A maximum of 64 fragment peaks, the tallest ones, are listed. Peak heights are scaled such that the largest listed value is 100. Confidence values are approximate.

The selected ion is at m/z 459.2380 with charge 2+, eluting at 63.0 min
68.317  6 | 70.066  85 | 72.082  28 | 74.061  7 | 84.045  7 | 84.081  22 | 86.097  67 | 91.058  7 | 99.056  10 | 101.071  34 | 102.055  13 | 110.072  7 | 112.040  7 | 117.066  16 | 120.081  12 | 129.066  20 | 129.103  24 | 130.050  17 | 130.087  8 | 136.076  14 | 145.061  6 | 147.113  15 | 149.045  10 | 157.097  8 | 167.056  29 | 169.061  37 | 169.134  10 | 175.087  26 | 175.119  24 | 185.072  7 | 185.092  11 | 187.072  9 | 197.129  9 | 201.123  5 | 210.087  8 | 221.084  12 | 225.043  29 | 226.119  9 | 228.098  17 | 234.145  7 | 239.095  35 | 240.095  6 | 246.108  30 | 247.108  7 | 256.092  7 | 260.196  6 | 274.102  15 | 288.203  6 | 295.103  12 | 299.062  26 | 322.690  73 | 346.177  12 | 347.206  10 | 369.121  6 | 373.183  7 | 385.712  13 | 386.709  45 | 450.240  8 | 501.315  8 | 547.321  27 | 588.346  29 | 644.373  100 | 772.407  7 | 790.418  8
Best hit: (+42.01)-SGSPSLTAR [99%]
Molecular formula: C37H64N12O15 | Monoisotopic mass: 916.4614 Da | Mass error: +0.0 ppm | Bond coverage: 6 of 8 | Protein: Isoform 5 of RNA-binding protein 10 (RBM10, P98175-5) | Location: 2-10 | Neutral mass: 916.461 Da
What each peak is:
* 644.373 = y6
* 70.066 = imm. P
* 322.690 = y6^2+
* 86.097 = imm. L/I
* 169.061 = b2-H2O
* 246.108 = a3
* 547.321 = y5
* 175.119 = y1
* 130.050 = b1
* 117.066 = GS-CO internal
* 274.102 = b3
* 385.712 = y8-H2O^2+
* 102.055 = a1
* 185.092 = SP internal
* 347.206 = y3
* 187.072 = b2
* 157.097 = SP-CO internal
* 74.061 = imm. T
* 256.092 = b3-H2O
* 145.061 = GS internal
* 201.123 = SL internal

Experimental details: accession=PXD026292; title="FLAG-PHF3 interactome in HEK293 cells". The material is from Homo sapiens. The study identifies PHF3 as a reader of the phosphorylated RNA polymerase II C-terminal domain and a regulator of transcription and mRNA stability. This dataset maps the PHF3 interactome: FLAG-tagged PHF3 was transiently expressed in HEK293T cells and immunoprecipitated with anti-FLAG beads, with empty-vector immunoprecipitations as controls, across several independent experiments. Sample conditions: strain: HEK293T; material: cells (anti-FLAG immunoprecipitate); time: 48 h after transfection. Enzyme: trypsin. The measurements used Q Exactive as the mass spectrometer and HCD for fragmentation.